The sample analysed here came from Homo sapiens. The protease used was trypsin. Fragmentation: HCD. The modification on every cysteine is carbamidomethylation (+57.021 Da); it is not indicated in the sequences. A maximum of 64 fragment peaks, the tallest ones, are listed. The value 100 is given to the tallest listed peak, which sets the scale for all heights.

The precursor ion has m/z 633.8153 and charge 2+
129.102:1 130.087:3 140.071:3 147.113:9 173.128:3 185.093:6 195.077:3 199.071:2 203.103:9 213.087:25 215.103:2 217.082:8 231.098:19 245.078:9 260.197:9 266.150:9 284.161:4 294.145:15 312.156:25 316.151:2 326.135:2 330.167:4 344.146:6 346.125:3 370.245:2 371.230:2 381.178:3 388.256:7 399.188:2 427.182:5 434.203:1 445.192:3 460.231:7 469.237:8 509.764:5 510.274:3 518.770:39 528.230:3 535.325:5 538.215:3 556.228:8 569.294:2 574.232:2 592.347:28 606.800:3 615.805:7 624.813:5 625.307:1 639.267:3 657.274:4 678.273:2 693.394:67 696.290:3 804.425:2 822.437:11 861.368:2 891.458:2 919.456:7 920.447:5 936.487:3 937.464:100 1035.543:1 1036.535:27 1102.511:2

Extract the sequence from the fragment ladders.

The precursor m/z of 633.8153 at charge 2+ translates to a neutral mass of 1265.616 Da.

y series, read from the C-terminus, beginning at water plus a proton (19.018):
y1 147.113: +128.095 = K
y2 260.197: +113.084 = L/I
y3 388.256: +128.059 = Q
y4 535.325: +147.069 = F
y5 592.347: +57.022 = G
y6 693.394: +101.047 = T
y7 822.437: +129.043 = E
y8 937.464: +115.027 = tentatively D
y9 1036.535: +99.071 = V
Between the last y ion and the whole peptide (MH+): 230.09 = a gap that could be E + T

b series, read from the N-terminus, starting from a proton (1.007):
b2 231.098: +230.091 = a gap that could be E + T, or M + V
b3 330.167: +99.069 = V
b4 445.192: +115.025 = tentatively D
b5 574.232: +129.040 = E

These singly charged ions give only part of the sequence: (230.091 Da)V(115.025 Da)ETGFQLK. L = Leu or Ile.

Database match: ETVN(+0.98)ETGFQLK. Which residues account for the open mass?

ET weighs 230.090, for the gap of 230.091.
N(+0.98) weighs 115.027, for the gap of 115.025.
The peptide's calculated mass is 1265.614 Da.

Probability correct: 0.99
Peak identities:
y8	937.464
y6	693.394
y9++	518.770
y5	592.347
y9	1036.535
b3-H2O	312.156
b2-H2O	213.087
b2	231.098
y7	822.437
y2	260.197
y1	147.113
a2	203.103
internal-N(+0.98)E	245.078
y8++	469.237
internal-N(+0.98)E-CO	217.082
b5-H2O	556.228
y8-H2O++	460.231
y8-H2O	919.456
y3	388.256
internal-VN(+0.98)E	344.146
y9-H2O++	509.764
y8-NH3	920.447
precursor-H2O++	624.813
b4-H2O	427.182
y4	535.325
b3	330.167
b6-H2O	657.274
internal-N(+0.98)ET	346.125
b4	445.192
y1-NH3	130.087
b10-H2O	1102.511
b5	574.232
y10++	569.294
internal-TVN(+0.98)	316.151
y7-H2O	804.425
y3-NH3	371.230
b8-H2O	861.368
y3-H2O	370.245
internal-VN(+0.98)E-H2O	326.135
internal-VN(+0.98)	215.103
y1-H2O	129.102
precursor-NH3++	625.307
internal-TGFQ	434.203